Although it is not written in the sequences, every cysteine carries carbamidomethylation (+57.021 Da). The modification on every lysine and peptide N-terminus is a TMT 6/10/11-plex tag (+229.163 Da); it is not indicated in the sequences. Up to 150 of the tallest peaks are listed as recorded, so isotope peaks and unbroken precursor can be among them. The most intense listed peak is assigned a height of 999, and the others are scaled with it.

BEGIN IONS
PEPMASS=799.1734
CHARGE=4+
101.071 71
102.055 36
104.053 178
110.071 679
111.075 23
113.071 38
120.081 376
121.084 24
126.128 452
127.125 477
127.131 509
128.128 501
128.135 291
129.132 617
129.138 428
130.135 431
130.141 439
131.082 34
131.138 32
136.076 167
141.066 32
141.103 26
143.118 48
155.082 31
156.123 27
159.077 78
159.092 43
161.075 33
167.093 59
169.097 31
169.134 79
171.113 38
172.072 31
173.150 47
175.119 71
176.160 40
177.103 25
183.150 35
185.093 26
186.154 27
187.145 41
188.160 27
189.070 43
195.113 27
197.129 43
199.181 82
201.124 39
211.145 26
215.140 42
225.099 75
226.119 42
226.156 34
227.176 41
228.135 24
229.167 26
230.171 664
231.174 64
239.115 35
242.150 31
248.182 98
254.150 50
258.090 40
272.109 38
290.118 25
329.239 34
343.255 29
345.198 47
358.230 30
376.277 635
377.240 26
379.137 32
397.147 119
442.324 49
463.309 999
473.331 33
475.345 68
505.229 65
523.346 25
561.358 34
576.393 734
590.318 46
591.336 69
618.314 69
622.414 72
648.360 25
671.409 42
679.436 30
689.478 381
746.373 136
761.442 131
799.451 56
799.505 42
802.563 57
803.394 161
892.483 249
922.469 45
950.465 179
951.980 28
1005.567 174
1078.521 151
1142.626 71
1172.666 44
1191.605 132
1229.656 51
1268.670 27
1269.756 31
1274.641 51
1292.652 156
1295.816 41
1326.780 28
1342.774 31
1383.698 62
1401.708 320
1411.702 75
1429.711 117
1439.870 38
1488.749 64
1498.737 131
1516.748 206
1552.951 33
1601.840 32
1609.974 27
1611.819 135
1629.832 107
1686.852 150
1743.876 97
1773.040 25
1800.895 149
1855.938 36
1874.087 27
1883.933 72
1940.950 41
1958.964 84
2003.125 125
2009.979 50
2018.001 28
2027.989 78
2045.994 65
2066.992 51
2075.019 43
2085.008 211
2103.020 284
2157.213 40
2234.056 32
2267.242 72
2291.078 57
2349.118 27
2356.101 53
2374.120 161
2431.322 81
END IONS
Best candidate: DCLQGFQLTHSLGGGTGSGMGTLLISK 0.90 or DCLQGFQLTHSLGGGTGSGMGTLLLSK 0.10
I/L variants: identical fragment masses.
Chemical formula: C132[13C]8H231N35[15N]2O43S2 | Explained intensity: 77% | Bonds covered: 25 of 26 | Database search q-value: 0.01 | Measured neutral mass: 3192.664 Da | Cleavage: one end was not made by the enzyme | Stretches of unproven order: T16-G17
Peak annotations (top candidate):
101.071 Q immonium
104.053 M immonium
110.071 H immonium
111.075 H immonium isotope
120.081 F immonium
121.084 F immonium isotope
126.128 reporter ion
127.125 reporter ion
127.131 reporter ion
128.128 reporter ion
128.135 reporter ion
129.132 reporter ion
129.138 reporter ion
130.135 reporter ion
130.141 reporter ion
131.082 int. GT-CO
131.138 reporter ion
141.066 int. GT-H2O
143.118 int. LG-CO
159.077 int. GT
161.075 int. GM-CO
171.113 int. LG
172.072 int. GGG
187.145 int. LT-CO
189.070 int. GM
197.129 int. LT-H2O
199.181 int. LL-CO
201.124 int. SL
215.140 int. LT
225.099 int. HS
227.176 int. LL
228.135 int. LGG
230.171 whole tag
231.174 whole tag isotope
239.115 int. TH
242.150 int. LQ
272.109 int. MGT-H2O
290.118 int. MGT
345.198 b1
376.277 y1
463.309 y2
505.229 b2
576.393 y3
590.318 a3
618.314 b3
689.478 y4
746.373 b4
802.563 y5
803.394 b5
922.469 a6
950.465 b6
1078.521 b7
1191.605 b8
1274.641 b9-H2O
1292.652 b9
1411.702 b10-H2O
1429.711 b10
1488.749 a11
1498.737 b11-H2O
1516.748 b11
1601.840 a12
1611.819 b12-H2O
1629.832 b12
1686.852 b13
1743.876 b14
1800.895 b15
1883.933 b16-H2O
1940.950 b17-H2O
1958.964 b17
2018.001 a18
2027.989 b18-H2O
2045.994 b18
2075.019 a19
2085.008 b19-H2O
2103.020 b19
2234.056 b20
2291.078 b21
2374.120 b22-H2O

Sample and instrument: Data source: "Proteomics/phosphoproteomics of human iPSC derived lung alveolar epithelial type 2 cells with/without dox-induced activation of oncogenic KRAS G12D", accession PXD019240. Species: Homo sapiens. Experimental condition: strain: iPSC line with NKX2-1 GFP and SFTPC tdTomato reporters; material: iPSC-derived alveolar epithelial type 2 cells; genotype: doxycycline-inducible KRAS G12D in AAVS1; extract: whole proteome; tmt mix: doxycycline vs vehicle. The peptides result from digestion with trypsin. Instrument = Q Exactive HF-X. Fragment peaks have been charge-reduced to 1+ wherever their charge could be determined.